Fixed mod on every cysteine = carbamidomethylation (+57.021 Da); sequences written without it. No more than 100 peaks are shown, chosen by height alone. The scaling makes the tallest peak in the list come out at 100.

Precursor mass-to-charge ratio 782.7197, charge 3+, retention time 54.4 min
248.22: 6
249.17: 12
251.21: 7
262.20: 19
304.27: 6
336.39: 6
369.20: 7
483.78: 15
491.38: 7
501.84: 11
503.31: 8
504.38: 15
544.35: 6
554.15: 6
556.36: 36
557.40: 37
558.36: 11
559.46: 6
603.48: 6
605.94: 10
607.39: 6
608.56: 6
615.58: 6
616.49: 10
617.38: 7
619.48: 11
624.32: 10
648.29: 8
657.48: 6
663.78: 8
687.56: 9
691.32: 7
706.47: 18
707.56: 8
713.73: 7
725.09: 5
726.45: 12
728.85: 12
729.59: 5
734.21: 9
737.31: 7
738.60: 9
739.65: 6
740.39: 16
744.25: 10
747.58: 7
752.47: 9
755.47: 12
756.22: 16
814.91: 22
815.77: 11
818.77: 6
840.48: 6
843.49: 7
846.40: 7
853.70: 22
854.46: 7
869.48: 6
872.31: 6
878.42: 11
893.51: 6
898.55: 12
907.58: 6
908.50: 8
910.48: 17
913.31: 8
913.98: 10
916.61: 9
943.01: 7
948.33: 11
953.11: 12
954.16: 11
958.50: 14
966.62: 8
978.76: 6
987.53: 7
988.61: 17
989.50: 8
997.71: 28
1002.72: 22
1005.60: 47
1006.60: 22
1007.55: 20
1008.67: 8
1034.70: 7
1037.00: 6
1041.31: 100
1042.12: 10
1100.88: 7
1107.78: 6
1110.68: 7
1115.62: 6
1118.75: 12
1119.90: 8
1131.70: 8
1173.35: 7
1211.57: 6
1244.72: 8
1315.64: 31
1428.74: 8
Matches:
1. QHSSSNMVIMLIGNKSDLESR | 99%
Mods: none; Elemental formula: C96H164N30O34S2; Error: -4.0 ppm; Intensity explained: 39%; Species: Sus scrofa; Precursor neutral mass: 2345.137 Da
Fragment annotation: [(248.22, "b2-H2O"), (249.17, "b2-NH3"), (262.20, "y2"), (503.31, "y9(2+)"), (504.38, "y4"), (605.94, "b11-H2O(2+)"), (616.49, "y11(2+)"), (619.48, "y5"), (624.32, "b6-NH3"), (706.47, "y6"), (707.56, "y6 M+1"), (738.60, "y13(2+)"), (740.39, "y20(3+)"), (843.49, "a8"), (853.70, "y15(2+)"), (910.48, "y16(2+)"), (966.62, "b9-H2O"), (978.76, "b18(2+)"), (987.53, "y9-H2O"), (988.61, "y18-H2O(2+) or y9-NH3"), (997.71, "y18(2+)"), (1005.60, "y9"), (1006.60, "y9 M+1"), (1041.31, "y19(2+)"), (1115.62, "b10"), (1118.75, "y10"), (1119.90, "y10 M+1")]

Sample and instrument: The sample material stems from Sus scrofa domesticus. Experimental condition: strain: Pietrain; material: epididymal spermatozoa; health: mature fertile; fraction: gel band 14; extract: SDS extraction, SDS-PAGE in-gel tryptic digest. The enzyme used for digestion was trypsin. Spectra were acquired by CID fragmentation; the instrument was LTQ Orbitrap Velos. Fragment tolerance: 0.5 m/z.